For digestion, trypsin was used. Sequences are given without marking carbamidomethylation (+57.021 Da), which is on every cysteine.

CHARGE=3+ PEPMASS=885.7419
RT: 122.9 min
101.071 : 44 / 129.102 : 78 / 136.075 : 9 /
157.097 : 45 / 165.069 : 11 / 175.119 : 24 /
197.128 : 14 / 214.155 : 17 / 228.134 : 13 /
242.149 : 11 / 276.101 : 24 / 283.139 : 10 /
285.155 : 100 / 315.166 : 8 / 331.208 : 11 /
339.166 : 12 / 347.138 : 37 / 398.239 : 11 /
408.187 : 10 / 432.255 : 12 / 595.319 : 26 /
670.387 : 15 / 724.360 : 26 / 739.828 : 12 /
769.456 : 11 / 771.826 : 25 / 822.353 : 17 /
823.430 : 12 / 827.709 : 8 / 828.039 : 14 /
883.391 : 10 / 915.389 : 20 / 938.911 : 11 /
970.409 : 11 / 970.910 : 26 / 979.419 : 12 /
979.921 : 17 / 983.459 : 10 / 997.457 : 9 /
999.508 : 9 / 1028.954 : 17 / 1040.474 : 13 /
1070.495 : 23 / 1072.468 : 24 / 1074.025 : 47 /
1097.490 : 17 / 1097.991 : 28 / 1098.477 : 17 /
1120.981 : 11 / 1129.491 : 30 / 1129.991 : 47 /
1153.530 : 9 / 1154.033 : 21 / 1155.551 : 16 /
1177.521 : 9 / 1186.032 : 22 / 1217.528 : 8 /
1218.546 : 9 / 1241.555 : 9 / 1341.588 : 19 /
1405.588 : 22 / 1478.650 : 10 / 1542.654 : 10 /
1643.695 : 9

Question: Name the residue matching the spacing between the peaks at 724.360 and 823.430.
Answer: Peak-to-peak difference 99.070; matches valine (V), residue mass 99.068.

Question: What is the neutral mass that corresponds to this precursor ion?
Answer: It comes to 2654.204 Da, via (m/z − 1.00728) × 3.

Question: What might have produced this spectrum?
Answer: GVQLNSVQWTHGMM[Oxidation]SCVEYTGVR [strong]

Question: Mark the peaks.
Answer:
ion	m/z
imm. Q	101.071
a2	129.102
imm. Y	136.075
b2	157.097
y1	175.119
QL-CO internal	214.155
VQ internal	228.134
QL internal	242.149
b3	285.155
LNS internal	315.166
y3	331.208
SCV internal	347.138
b4	398.239
y4	432.255
y5	595.319
y6	724.360
y13-CH4SO(2+)	739.828
y13(2+)	771.826
y14(2+)	822.353
y7	823.430
y15-CH4SO(2+)	883.391
y15(2+)	915.389
y16-H2O(2+)	970.409
y16-NH3(2+)	970.910
y16(2+)	979.419
y16(2+) M+1	979.921
y8	983.459
y17(2+)	1028.954
y18-CH4SO(2+)	1040.474
y9	1070.495
y18(2+)	1072.468
y19-CH4SO(2+)	1097.490
y19-CH4SO(2+) M+1	1097.991
y19-NH3(2+)	1120.981
y19(2+)	1129.491
y19(2+) M+1	1129.991
y10-CH4SO	1153.530
y20-CH4SO(2+)	1154.033
y20-NH3(2+)	1177.521
y20(2+)	1186.032
y10	1217.528
y21-NH3(2+)	1241.555
y12-CH4SO	1341.588
y12	1405.588
y13-CH4SO	1478.650
y13	1542.654
y14	1643.695